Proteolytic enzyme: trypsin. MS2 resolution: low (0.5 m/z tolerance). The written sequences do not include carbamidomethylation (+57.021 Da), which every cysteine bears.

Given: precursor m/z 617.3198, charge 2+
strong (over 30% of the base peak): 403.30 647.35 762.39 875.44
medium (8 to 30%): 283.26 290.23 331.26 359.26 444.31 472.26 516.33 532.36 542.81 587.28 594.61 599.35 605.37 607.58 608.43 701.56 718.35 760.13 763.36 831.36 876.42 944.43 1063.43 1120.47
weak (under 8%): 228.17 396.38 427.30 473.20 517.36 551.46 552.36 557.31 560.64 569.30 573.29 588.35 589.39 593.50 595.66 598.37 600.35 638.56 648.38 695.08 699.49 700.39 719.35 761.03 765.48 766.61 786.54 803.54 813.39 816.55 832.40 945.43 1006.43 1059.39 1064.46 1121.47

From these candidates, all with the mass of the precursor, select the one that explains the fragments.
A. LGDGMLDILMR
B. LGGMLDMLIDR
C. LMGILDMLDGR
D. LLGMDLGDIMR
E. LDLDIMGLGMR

B, that is, LGGMLDMLIDR.

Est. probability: 99%
Peak identities: b3 (228.17); y2 (290.23); a4 (331.26); b4 (359.26); y3 (403.30); a5 (444.31); b5 (472.26); b5 isotope (473.20); y4 (516.33); y4 isotope (517.36); y9(2+) (532.36); b6-H2O (569.30); b6 (587.28); b6 isotope (588.35); prec-H2O(2+) (608.43); y5 (647.35); y5 isotope (648.38); b7-H2O (700.39); b7 (718.35); b7 isotope (719.35); y6 (762.39); y6 isotope (763.36); b8-H2O (813.39); b8 (831.36); b8 isotope (832.40); y7 (875.44); y7 isotope (876.42); b9 (944.43); b9 isotope (945.43); y8 (1006.43); b10 (1059.39); y9 (1063.43); y9 isotope (1064.46); y10 (1120.47); y10 isotope (1121.47)